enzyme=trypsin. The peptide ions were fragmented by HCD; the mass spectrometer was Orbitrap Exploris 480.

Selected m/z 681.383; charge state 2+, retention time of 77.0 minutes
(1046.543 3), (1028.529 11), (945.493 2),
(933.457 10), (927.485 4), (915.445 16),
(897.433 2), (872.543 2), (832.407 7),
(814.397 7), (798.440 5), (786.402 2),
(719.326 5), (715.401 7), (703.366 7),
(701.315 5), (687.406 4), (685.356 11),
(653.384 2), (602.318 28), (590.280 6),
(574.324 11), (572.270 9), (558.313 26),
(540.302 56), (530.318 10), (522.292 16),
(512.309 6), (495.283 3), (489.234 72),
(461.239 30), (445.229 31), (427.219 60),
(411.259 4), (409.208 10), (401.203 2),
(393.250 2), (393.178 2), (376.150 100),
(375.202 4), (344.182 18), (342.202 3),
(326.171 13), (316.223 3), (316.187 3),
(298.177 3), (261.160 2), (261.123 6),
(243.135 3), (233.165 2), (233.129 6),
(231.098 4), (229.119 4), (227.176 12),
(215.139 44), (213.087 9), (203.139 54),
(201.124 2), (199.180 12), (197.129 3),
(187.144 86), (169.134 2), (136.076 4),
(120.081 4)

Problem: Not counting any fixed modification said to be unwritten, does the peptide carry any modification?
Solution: None to report.

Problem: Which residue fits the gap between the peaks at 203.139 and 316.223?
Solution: That is a gap of 113.084, so it matches leucine or isoleucine (L/I) (residue mass 113.084).

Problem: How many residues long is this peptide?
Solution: The peptide is 12 residues long.

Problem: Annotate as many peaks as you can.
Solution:
| m/z | ion |
|---|---|
| 203.139 | y2 +LA |
| 316.223 | y3 +I |
| 215.139 | b2 +TI |
| 344.182 | b3 +E |
| 445.229 | b4 +T |
| 558.313 | b5 +I |
| 933.457 | b8 +PYD |
| 1046.543 | b9 +I |
| 197.129 | b2-H2O |
| 326.171 | b3-H2O |
| 427.219 | b4-H2O |
| 540.302 | b5-H2O |
| 915.445 | b8-H2O |
| 1028.529 | b9-H2O |
| 187.144 | a2 |
| 316.187 | a3 |
| 530.318 | a5 |
| 199.180 | internal-II-CO |
| 201.124 | internal-DI-CO |
| 213.087 | internal-ET-H2O |
| 227.176 | internal-II |
| 229.119 | internal-DI |
| 231.098 | internal-ET |
| 233.129 | internal-PY-CO |
| 243.135 | internal-IE |
| 261.123 | internal-PY |
| 342.202 | internal-DII |
| 376.150 | internal-PYD |
| 489.234 | internal-IPYD |
| 602.318 | internal-PYDII |
| 715.401 | internal-PYDIIL |
| 136.076 | imm Y |

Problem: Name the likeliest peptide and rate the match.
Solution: TIETIPYDIILA
Certainty: 99%

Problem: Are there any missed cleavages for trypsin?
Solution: None present.

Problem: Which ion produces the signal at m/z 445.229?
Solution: m/z 445.229 = b4; the first 4 residues (TIET), charge 1+.

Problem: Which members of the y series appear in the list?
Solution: y2 and y3.

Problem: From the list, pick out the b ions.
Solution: b2, b3, b4, b5, b8 and b9.